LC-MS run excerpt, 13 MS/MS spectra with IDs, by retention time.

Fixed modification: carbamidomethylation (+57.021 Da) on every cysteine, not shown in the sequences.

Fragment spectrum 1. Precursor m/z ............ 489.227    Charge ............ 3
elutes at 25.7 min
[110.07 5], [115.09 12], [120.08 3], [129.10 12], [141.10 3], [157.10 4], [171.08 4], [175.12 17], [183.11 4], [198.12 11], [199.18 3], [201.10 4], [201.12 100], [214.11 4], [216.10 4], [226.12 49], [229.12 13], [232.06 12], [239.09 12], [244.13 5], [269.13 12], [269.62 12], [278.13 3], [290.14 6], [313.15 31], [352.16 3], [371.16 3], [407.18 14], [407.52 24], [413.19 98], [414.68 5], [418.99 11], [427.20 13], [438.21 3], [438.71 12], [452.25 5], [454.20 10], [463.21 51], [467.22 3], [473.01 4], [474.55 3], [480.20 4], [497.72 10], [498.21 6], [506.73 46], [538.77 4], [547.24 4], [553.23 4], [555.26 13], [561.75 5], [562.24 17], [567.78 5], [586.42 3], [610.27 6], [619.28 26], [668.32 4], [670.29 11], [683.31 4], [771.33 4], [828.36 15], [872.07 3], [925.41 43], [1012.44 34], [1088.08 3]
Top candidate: N[+0.9840]LPQSPGTDQHDR
Est. probability: 99%
Modifications: deamidation on N1
Source protein: Band 4.1-like protein 5 (EPB41L5, Q9HCM4)
Order not fixed by the main ion series: N1-L2, P3-Q4
Fragment matches: 201.12: a2; 413.19: y11+++; 463.21: y8++; 226.12: internal-PQ; 506.73: y9++; 925.41: y8; 1012.44: y9; 313.15: internal-PQS; 619.28: y11++; 175.12: y1; 562.24: y10-NH3++; 828.36: y7; 427.20: y3; 229.12: b2; 555.26: y4; 269.13: y4-H2O++; 269.62: y4-NH3++; 198.12: internal-PQ-CO; 670.29: y5; 454.20: y8-H2O++; 497.72: y9-H2O++; 498.21: y9-NH3++; 290.14: y2; 610.27: y11-H2O++; 414.68: y7++; 561.75: y10-H2O++; 110.07: imm H; 214.11: y3++; 771.33: y6; 216.10: internal-QS; 371.16: internal-PGTD; 278.13: y4++

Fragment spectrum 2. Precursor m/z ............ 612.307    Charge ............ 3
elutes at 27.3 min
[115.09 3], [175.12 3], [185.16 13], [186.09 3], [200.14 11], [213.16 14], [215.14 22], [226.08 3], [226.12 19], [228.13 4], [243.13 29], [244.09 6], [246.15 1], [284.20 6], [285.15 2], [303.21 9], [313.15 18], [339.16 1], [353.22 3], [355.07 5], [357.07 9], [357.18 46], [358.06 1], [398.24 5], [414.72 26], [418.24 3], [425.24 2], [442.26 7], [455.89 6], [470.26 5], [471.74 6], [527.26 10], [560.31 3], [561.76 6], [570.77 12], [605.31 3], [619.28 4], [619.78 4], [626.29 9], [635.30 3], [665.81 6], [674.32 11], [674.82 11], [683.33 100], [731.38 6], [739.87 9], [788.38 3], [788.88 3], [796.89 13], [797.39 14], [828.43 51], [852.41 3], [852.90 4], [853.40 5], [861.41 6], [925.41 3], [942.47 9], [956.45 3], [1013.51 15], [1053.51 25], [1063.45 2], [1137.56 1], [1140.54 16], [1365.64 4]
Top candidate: IENLPQSPGTDQHDRK
Est. probability: 99%
Modifications: none
Source protein: Band 4.1-like protein 5 (EPB41L5, Q9HCM4)
Order not fixed by the main ion series: P5-Q6, G9-H13, R15-K16
Fragment matches: 683.33: y12++; 357.18: b3; 243.13: b2; 1053.51: y9; 215.14: a2; 226.12: internal-PQ; 313.15: internal-PQS; 1140.54: y10; 797.39: y14++ isotope; 796.89: y14++; 570.77: y10++; 200.14: internal-NL-CO; 674.82: y12-NH3++; 674.32: y12-H2O++; 527.26: y9++; 303.21: y2; 739.87: y13++; 626.29: y11-NH3++; 442.26: a4; 861.41: y15++; 244.09: internal-EN; 561.76: y10-H2O++; 853.40: y15-NH3++ isotope; 470.26: b4; 1365.64: y12; 228.13: internal-NL; 852.90: y15-NH3++; 788.88: y14-NH3++ isotope; 956.45: y8; 418.24: y3; 788.38: y14-NH3++; 852.41: y15-H2O++; 226.08: internal-EN-H2O; 339.16: b3-H2O

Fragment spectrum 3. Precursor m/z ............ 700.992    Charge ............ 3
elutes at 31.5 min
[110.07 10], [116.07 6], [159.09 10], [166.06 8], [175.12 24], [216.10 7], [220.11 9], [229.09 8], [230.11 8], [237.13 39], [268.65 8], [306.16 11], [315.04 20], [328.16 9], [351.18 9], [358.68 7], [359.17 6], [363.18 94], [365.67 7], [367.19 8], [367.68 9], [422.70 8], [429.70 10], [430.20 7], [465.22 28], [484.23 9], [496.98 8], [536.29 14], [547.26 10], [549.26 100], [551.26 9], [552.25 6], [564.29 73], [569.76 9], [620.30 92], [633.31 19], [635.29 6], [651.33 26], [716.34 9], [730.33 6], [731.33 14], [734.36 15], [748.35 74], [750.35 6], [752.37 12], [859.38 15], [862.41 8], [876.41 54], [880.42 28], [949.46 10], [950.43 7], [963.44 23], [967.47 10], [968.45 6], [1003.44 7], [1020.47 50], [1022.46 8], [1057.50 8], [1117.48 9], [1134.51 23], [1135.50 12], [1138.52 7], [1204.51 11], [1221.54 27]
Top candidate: VHNNVSTQSNGSQQAWGMR
Est. probability: 99%
Modifications: none
Source protein: Band 4.1-like protein 5 (EPB41L5, Q9HCM4)
Order not fixed by the main ion series: V1-H2
Fragment matches: 549.26: y4; 363.18: y3; 620.30: y5; 748.35: y6; 564.29: b5; 876.41: y7; 1020.47: y9; 237.13: b2; 465.22: b4; 880.42: b8; 1221.54: y11; 651.33: b6; 175.12: y1; 1134.51: y10; 963.44: y8; 633.31: b6-H2O; 734.36: b7-H2O; 859.38: y7-NH3; 536.29: a5; 731.33: y6-NH3; 752.37: b7; 1204.51: y11-NH3; 306.16: y2; 547.26: b5-NH3; 110.07: imm H; 967.47: b9; 159.09: imm W; 569.76: b11++; 1117.48: y10-NH3; 367.68: b7-H2O++; 351.18: b3; 484.23: b9++; 230.11: internal-TQ; 229.09: internal-NN; 862.41: b8-H2O; 1003.44: y9-NH3; 950.43: b9-NH3; 1138.52: b11; 430.20: y7-NH3++; 216.10: internal-QS

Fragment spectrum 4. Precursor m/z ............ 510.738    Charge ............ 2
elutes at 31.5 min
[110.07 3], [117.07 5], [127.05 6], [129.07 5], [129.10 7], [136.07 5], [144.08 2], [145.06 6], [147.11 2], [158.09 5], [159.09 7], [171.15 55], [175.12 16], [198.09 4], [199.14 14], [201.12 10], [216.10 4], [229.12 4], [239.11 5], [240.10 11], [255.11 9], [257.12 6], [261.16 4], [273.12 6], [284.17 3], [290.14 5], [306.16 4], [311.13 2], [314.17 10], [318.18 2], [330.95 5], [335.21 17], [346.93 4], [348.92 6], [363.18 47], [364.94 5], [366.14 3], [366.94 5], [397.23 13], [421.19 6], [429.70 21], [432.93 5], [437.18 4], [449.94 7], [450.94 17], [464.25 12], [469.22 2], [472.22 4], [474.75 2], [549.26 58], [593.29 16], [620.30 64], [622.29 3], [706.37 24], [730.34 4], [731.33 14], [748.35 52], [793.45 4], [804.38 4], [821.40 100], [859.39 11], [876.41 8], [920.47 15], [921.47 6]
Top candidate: GSQQAWGMR
Est. probability: 99%
Modifications: none
Source protein: Band 4.1-like protein 5 (EPB41L5, Q9HCM4)
Order not fixed by the main ion series: G1-S2
Fragment matches: 620.30: y5; 549.26: y4; 748.35: y6; 363.18: y3; 175.12: y1; 731.33: y6-NH3; 859.39: y7-NH3; 255.11: b3-H2O; 876.41: y7; 159.09: imm W; 127.05: b2-H2O; 273.12: b3; 257.12: internal-QQ; 145.06: b2; 117.07: a2; 158.09: y1-NH3; 472.22: b5; 198.09: internal-SQ-H2O; 306.16: y2; 216.10: internal-SQ

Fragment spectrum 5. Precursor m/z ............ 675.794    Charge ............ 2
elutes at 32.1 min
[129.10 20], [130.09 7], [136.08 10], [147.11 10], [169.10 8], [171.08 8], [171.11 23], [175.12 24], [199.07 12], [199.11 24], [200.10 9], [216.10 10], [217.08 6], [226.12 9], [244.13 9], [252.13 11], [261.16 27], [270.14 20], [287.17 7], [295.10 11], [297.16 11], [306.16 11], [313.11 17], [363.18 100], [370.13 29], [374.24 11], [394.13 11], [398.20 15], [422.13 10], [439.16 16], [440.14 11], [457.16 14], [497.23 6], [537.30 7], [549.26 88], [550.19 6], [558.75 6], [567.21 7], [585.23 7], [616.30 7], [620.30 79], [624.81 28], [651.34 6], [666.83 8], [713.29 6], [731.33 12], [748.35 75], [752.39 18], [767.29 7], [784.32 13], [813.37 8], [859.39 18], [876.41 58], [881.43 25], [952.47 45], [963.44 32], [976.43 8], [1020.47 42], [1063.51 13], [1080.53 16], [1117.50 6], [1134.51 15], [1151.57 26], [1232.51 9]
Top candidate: Q[+0.9840]SNGSQQAWGMR
Est. probability: 98%
Modifications: deamidation on Q1
Source protein: Band 4.1-like protein 5 (EPB41L5, Q9HCM4)
Order not fixed by the main ion series: Q1-S2
Fragment matches: 363.18: y3; 549.26: y4; 620.30: y5; 748.35: y6; 876.41: y7; 1020.47: y9; 963.44: y8; 370.13: b4-H2O; 175.12: y1; 859.39: y7-NH3; 313.11: b3-H2O; 1134.51: y10; 457.16: b5-H2O; 784.32: b8-H2O; 731.33: y6-NH3; 199.07: b2-H2O; 306.16: y2; 216.10: internal-SQ; 200.10: internal-QA; 217.08: b2; 558.75: y10-H2O++

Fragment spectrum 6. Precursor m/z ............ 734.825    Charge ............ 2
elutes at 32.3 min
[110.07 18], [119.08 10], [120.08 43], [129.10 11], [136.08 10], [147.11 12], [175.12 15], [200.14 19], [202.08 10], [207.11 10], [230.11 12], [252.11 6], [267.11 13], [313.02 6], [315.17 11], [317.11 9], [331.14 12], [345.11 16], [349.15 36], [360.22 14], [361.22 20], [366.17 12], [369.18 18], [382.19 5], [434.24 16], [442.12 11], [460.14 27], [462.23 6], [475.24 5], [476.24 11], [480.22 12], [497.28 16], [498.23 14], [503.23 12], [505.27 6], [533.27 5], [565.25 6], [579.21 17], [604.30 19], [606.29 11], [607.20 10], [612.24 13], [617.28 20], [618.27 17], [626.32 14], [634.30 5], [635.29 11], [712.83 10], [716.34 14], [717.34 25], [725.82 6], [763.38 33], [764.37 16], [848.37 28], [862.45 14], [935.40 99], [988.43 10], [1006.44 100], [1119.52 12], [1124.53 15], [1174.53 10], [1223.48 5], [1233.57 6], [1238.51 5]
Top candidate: FSNLASDEQDSVR via the M+1 peak
Est. probability: 90%
Modifications: none
Source protein: Serine/threonine-protein phosphatase 2A 65 kDa regulatory subunit A alpha isoform (PPP2R1A, P30153)
Order not fixed by the main ion series: F1-S2, D7-E8, S11-V12
Fragment matches: 1006.44: y9; 935.40: y8; 120.08: imm F; 349.15: b3; 848.37: y7; 617.28: y11++; 361.22: y3; 604.30: y5; 434.24: a4; 175.12: y1; 1119.52: y10; 331.14: b3-H2O; 315.17: internal-SNL; 476.24: y4; 202.08: internal-SN; 207.11: a2; 988.43: y9-H2O; 462.23: b4; 1233.57: y11; 725.82: parent-NH3++; 533.27: b5

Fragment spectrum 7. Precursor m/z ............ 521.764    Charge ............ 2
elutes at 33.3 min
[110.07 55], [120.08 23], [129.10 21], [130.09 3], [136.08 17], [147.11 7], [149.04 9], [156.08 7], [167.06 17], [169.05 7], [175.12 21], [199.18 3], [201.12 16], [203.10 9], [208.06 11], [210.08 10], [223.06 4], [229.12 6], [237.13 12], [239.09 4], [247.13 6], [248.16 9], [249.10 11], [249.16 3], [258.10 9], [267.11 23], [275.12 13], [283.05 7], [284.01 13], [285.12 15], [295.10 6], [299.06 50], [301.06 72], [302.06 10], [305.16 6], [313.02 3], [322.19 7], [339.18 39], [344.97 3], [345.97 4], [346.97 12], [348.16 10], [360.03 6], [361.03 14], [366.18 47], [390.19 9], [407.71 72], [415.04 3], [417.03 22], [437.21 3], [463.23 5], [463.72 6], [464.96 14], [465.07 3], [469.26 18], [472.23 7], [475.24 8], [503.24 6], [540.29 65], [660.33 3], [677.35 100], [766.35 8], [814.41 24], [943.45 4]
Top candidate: VEHHAFFR
Est. probability: 99%
Modifications: none
Order not fixed by the main ion series: none
Fragment matches: 677.35: y5; 407.71: y6++; 540.29: y4; 110.07: imm H; 366.18: b3; 339.18: y5++; 814.41: y6; 120.08: imm F; 267.11: internal-EH; 175.12: y1; 469.26: y3; 201.12: a2; 275.12: internal-HH; 249.10: internal-EH-H2O; 348.16: b3-H2O; 475.24: a4; 472.23: y7++; 322.19: y2; 305.16: y2-NH3; 503.24: b4; 247.13: internal-HH-CO; 229.12: b2; 463.72: y7-NH3++; 463.23: y7-H2O++; 943.45: y7; 660.33: y5-NH3

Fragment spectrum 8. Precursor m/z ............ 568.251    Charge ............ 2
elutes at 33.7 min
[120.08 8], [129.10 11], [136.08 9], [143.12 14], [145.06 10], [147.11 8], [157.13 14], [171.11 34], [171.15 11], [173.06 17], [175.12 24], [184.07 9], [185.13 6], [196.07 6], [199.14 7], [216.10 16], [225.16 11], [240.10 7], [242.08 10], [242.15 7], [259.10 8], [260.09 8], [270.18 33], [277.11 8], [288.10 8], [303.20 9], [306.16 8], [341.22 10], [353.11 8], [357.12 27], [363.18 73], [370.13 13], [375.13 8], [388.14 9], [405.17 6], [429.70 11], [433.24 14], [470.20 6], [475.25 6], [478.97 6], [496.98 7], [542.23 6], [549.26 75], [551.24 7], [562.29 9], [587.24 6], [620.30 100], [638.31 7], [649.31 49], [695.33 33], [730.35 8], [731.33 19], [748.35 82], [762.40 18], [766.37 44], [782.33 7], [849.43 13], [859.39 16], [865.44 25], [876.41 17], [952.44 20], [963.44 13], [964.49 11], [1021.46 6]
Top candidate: N[+0.9840]GSQQAWGMR
Est. probability: 99%
Modifications: deamidation on N1
Source protein: Band 4.1-like protein 5 (EPB41L5, Q9HCM4)
Order not fixed by the main ion series: N1-G2
Fragment matches: 620.30: y5; 748.35: y6; 549.26: y4; 363.18: y3; 175.12: y1; 731.33: y6-NH3; 173.06: b2; 876.41: y7; 859.39: y7-NH3; 216.10: internal-SQ; 370.13: b4-H2O; 963.44: y8; 145.06: a2; 242.08: b3-H2O; 388.14: b4; 260.09: b3; 306.16: y2; 587.24: b6

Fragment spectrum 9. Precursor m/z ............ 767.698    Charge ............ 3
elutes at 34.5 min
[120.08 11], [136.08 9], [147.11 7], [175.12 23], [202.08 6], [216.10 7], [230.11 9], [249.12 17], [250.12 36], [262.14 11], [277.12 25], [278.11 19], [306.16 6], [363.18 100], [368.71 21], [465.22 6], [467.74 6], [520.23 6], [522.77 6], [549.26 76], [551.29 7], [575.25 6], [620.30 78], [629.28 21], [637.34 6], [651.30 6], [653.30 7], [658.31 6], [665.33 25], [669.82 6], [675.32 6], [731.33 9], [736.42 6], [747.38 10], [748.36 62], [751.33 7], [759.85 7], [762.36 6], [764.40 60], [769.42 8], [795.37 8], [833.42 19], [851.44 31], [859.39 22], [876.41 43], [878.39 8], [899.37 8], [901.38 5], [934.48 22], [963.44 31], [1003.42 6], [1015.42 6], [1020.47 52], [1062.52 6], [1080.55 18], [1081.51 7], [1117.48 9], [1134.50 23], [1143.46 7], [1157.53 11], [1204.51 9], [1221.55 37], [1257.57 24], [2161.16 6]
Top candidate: LSVHNNVSTQSNGSQQAWGMR
Est. probability: 99%
Modifications: none
Source protein: Band 4.1-like protein 5 (EPB41L5, Q9HCM4)
Order not fixed by the main ion series: L1-N5, T9-Q10
Fragment matches: 363.18: y3; 620.30: y5; 549.26: y4; 748.36: y6; 764.40: b7; 1020.47: y9; 876.41: y7; 1221.55: y11; 963.44: y8; 851.44: b8; 665.33: b6; 1134.50: y10; 175.12: y1; 934.48: b9-H2O; 859.39: y7-NH3; 833.42: b8-H2O; 1080.55: b10; 747.38: b7-NH3; 230.11: internal-TQ; 731.33: y6-NH3; 1204.51: y11-NH3; 1117.48: y10-NH3; 551.29: b5; 216.10: internal-QS; 1003.42: y9-NH3; 669.82: b13++; 1062.52: b10-H2O; 465.22: internal-VHNN; 467.74: b9-H2O++; 306.16: y2; 202.08: internal-SN; 637.34: a6

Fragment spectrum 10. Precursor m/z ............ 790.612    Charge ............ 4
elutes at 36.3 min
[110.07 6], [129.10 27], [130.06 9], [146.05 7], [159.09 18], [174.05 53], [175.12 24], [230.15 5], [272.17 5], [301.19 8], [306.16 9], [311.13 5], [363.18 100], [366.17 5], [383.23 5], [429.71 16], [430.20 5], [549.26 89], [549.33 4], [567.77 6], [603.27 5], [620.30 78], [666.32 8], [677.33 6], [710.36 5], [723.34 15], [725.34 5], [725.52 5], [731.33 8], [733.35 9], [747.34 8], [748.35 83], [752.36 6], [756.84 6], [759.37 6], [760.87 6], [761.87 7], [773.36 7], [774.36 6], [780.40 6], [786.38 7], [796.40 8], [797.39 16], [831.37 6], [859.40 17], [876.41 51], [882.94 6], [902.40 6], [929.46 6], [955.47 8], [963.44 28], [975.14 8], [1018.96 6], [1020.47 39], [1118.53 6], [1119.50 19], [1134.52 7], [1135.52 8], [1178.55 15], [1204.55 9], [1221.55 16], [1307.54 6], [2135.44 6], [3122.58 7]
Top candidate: [+43.0058]-CATKPEELSVHNNVSTQSNGSQQAWGMR
Est. probability: 90%
Modifications: carbamylation on the N-terminus
Source protein: Band 4.1-like protein 5 (EPB41L5, Q9HCM4)
Order not fixed by the main ion series: C1-Q17
Fragment matches: 363.18: y3; 549.26: y4; 748.35: y6; 620.30: y5; 876.41: y7; 1020.47: y9; 963.44: y8; 175.12: y1; 159.09: imm W; 1221.55: y11; 306.16: y2; 731.33: y6-NH3; 1135.52: y10 isotope; 301.19: internal-ATK; 1134.52: y10; 110.07: imm H; 603.27: y5-NH3; 230.15: internal-TK; 430.20: y7-NH3++

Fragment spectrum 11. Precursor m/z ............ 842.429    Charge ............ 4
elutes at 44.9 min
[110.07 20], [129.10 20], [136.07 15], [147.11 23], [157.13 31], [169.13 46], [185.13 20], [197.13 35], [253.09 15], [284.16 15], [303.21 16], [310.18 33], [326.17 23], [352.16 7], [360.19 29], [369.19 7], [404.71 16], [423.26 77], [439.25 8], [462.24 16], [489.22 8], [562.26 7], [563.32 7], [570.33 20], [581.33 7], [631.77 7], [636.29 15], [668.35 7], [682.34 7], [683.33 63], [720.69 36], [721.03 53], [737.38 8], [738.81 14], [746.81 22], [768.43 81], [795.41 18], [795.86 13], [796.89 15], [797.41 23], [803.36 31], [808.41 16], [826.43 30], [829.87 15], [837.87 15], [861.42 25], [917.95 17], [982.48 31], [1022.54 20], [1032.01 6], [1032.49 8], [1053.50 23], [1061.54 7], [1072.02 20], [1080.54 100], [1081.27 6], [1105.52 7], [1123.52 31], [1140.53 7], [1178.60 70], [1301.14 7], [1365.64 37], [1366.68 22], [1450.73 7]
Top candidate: ALPVSPSISSAPVPVEIENLPQSPGTDQHDRK via the M+1 peak
Est. probability: 90%
Modifications: none
Source protein: Band 4.1-like protein 5 (EPB41L5, Q9HCM4)
Order not fixed by the main ion series: A1-L2, P3-I8, S9-A11, P12-V13, N19-L20, P21-Q22, P24-D30
Fragment matches: 1080.54: y19++; 1178.60: y21++; 683.33: y12++; 721.03: y19+++ isotope; 169.13: internal-PV-CO; 1365.64: y12; 720.69: y19+++; 197.13: internal-PV; 1123.52: y10-NH3; 982.48: y17++; 157.13: a2; 861.42: y15++; 1053.50: y9; 147.11: y1; 326.17: internal-PVE; 110.07: imm H; 129.10: y1-H2O; 185.13: b2; 1072.02: y19-NH3++; 917.95: y16++; 303.21: y2; 284.16: internal-PVS; 796.89: y14++; 253.09: internal-HD; 439.25: internal-PVEI; 562.26: y10-NH3++; 581.33: internal-PVSPSI; 1140.53: y10; 1301.14: y24++; 1032.01: y18++

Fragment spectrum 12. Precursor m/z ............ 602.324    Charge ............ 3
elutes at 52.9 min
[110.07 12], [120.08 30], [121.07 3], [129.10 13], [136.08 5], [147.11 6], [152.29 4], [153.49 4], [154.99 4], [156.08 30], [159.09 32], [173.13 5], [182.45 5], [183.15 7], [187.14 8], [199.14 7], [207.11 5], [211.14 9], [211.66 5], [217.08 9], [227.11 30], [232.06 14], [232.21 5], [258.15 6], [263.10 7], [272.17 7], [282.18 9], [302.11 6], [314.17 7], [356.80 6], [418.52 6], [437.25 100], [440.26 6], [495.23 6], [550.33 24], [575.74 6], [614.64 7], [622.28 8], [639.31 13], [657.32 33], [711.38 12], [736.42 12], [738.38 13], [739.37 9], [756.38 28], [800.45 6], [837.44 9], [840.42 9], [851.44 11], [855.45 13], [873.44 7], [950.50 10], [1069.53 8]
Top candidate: EKDANVVVVDWLPLAH
Est. probability: 99%
Modifications: none
Source protein: Endothelial lipase (LIPG, Q9Y5X9)
Order not fixed by the main ion series: E1-K2, D3-V6, P13-L14
Fragment matches: 437.25: y4; 657.32: b6; 159.09: imm W; 227.11: y2; 156.08: y1; 756.38: b7; 550.33: y5; 738.38: b7-H2O; 855.45: b8; 639.31: b6-H2O; 736.42: y6; 110.07: imm H; 851.44: y7; 950.50: y8; 837.44: b8-H2O; 211.14: internal-LP; 739.37: b7-NH3; 282.18: internal-PLA; 1069.53: b10; 314.17: internal-VVD; 199.14: internal-VV; 183.15: internal-LP-CO; 258.15: b2; 302.11: internal-DW

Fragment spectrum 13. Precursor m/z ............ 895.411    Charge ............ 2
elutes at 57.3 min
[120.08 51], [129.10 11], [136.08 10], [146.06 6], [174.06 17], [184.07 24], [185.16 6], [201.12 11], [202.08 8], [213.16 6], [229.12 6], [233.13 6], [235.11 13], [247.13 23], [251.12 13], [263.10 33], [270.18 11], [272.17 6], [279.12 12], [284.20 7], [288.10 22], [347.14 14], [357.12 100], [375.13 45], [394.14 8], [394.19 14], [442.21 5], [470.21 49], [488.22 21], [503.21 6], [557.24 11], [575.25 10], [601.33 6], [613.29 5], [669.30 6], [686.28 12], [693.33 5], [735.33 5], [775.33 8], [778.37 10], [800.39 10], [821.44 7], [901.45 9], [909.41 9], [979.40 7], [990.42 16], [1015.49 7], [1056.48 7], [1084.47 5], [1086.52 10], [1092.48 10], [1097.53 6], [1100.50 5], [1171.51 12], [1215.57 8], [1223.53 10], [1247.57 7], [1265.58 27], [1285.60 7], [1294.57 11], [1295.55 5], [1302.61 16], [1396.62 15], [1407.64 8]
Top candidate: [+42.0106]-MNSLSEANTKFMFDL
Est. probability: 99%
Modifications: acetylation on the N-terminus
Order not fixed by the main ion series: K10-F11, D14-L15
Fragment matches: 357.12: b3-H2O; 120.08: imm F; 470.21: b4-H2O; 375.13: b3; 263.10: internal-FD; 1265.58: b11; 184.07: internal-NS-H2O; 247.13: y2; 288.10: b2; 488.22: b4; 174.06: b1; 1302.61: y11; 990.42: b9; 1396.62: b12; 394.19: y3; 347.14: a3; 235.11: internal-FD-CO; 251.12: internal-FM-CO; 686.28: b6-H2O; 279.12: internal-FM; 557.24: b5-H2O; 201.12: internal-SL; 1086.52: y9; 575.25: b5; 901.45: y7; 1215.57: y10; 202.08: internal-NS; 775.33: b7; 394.14: internal-MFD; 1015.49: y8; 1247.57: b11-H2O; 146.06: a1; 229.12: y2-H2O; 1100.50: b10-H2O

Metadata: Source species: Homo sapiens. Fragmentation used: HCD.